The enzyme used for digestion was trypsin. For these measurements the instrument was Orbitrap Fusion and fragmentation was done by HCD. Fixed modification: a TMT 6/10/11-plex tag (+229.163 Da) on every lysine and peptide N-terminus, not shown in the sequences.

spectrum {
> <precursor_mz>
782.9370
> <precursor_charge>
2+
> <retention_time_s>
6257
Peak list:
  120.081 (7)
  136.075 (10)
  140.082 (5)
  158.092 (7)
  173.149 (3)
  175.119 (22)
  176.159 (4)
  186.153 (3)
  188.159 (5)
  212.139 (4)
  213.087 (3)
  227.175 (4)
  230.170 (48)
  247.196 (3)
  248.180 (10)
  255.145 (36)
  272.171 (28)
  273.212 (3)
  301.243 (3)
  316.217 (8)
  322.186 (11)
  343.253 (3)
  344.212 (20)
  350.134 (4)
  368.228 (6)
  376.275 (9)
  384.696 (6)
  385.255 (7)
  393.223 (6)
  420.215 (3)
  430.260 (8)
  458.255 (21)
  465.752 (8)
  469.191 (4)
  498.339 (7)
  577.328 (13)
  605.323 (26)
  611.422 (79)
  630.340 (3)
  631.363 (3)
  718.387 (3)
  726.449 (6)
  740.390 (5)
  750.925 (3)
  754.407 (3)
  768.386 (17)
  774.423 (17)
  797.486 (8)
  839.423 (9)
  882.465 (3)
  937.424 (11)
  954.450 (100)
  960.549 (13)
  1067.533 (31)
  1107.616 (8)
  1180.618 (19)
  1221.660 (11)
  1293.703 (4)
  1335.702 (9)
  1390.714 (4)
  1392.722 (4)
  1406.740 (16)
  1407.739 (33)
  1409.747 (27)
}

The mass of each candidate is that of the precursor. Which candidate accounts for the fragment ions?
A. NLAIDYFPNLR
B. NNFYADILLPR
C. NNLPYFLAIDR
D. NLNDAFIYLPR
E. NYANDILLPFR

Selected: B, NNFYADILLPR. Count of matched b and y ions: 3 for A, 19 for B, 5 for C, 7 for D and 4 for E.

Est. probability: 0.99
Peaks accounted for: 954.450 (b6) | 611.422 (y5) | 230.170 (whole tag) | 255.145 (y2-17) | 1067.533 (b7) | 272.171 (y2) | 605.323 (b3) | 175.119 (y1) | 458.255 (b2) | 344.212 (b1) | 1180.618 (b8) | 774.423 (prec-17(2+)) | 768.386 (b4) | 960.549 (y8) | 577.328 (a3) | 937.424 (b6-17) | 1221.660 (y10) | 136.075 (Imm-Y) | 839.423 (b5) | 1107.616 (y9) | 797.486 (y7) | 316.217 (a1) | 430.260 (a2) | 385.255 (y3) | 498.339 (y4) | 120.081 (Imm-F) | 158.092 (y1-17) | 368.228 (y3-17) | 726.449 (y6) | 740.390 (a4) | 1293.703 (b9) | 350.134 (internal-YAD) | 227.175 (internal-IL)